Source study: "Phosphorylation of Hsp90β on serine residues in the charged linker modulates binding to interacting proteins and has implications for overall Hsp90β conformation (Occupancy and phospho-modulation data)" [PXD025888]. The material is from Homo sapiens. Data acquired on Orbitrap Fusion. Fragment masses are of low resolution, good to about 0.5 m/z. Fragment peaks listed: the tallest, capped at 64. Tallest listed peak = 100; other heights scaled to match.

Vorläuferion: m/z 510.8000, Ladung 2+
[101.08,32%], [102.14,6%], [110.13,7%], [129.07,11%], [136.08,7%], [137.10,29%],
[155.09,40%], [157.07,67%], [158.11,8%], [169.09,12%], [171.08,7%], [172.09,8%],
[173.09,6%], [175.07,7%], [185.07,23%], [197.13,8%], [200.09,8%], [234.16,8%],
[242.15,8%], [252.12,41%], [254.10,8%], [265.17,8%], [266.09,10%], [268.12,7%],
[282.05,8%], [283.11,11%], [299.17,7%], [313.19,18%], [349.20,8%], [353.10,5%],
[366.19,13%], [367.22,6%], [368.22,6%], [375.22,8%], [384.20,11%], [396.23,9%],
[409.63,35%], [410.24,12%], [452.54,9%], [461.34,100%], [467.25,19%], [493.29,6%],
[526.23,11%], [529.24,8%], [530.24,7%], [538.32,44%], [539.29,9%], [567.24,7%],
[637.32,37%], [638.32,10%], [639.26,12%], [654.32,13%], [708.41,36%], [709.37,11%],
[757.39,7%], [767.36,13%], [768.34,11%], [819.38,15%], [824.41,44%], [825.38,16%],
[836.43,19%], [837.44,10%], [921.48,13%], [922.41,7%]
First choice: AIQAVATNPK[Label:13C(6)15N(2)]
Reliability: high
PTMs: a heavy SILAC label on K10 | Chemical formula: C38[13C]6H77N11[15N]2O14 | Calculated mass: 1019.5855 Da | Share of listed intensity explained: 45% | Protein match: U3 small nucleolar RNA-associated protein 25 homolog (UTP25, Q68CQ4) | Protein's organism: Homo sapiens | Stretches of unproven order: A1-I2, T7-N8
What each peak is:
a2	157.07
y5	538.32
y2	252.12
y1	155.09
y6	637.32
y7	708.41
y1-18	137.10
b2	185.07
y4	467.25
y8	836.43
b3	313.19
y8-17	819.38
y3 or b4-18	366.19
y7 isotope	709.37
b4	384.20
y8 isotope	837.44
y5 isotope	539.29
y2-18	234.16
y3-17	349.20